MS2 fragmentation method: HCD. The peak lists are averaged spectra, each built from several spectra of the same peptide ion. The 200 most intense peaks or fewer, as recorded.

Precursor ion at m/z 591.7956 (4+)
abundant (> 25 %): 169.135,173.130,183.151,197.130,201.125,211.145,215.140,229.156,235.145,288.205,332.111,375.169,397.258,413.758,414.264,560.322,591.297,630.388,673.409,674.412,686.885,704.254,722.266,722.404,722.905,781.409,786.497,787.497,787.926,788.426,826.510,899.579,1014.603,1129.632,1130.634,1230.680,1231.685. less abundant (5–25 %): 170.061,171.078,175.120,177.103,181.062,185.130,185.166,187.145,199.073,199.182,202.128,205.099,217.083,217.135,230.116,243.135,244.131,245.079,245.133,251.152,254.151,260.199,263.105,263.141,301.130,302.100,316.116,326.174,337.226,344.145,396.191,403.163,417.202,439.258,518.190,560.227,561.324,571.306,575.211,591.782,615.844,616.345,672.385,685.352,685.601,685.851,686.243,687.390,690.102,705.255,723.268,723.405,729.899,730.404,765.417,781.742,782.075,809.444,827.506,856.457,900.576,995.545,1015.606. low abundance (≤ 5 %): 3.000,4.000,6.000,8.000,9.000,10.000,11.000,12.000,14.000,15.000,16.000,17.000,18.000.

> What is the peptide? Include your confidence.
ESGFDGELADLTDDILIYHLK - very high, 99%

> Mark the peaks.
ion	m/z
y2	260.199
y3	397.258
y4	560.322
y5	673.409
y6	786.497
y7	899.579
y8	1014.603
y9	1129.632
y10	1230.680
y10^2+	615.844
y11^2+	672.385
y12^2+	729.899
y13^2+	765.417
b2	217.083
b7	722.266
b2-H2O	199.073
b4-H2O	403.163
b5-H2O	518.190
b6-H2O	575.211
b7-H2O	704.254
internal DGE	302.100
internal TDD	332.111
internal DDI	344.145
y4 isotope	561.324
y10^2+ isotope	616.345
y5 isotope	674.412
b7-H2O isotope	705.255
b7 isotope	723.268
y12^2+ isotope	730.404
y6 isotope	787.497
y7 isotope	900.576
y8 isotope	1015.606
y9 isotope	1130.634
y10 isotope	1231.685

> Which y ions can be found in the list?
y2, y3, y4, y5, y6, y7, y8, y9, y10, y11, y12 and y13.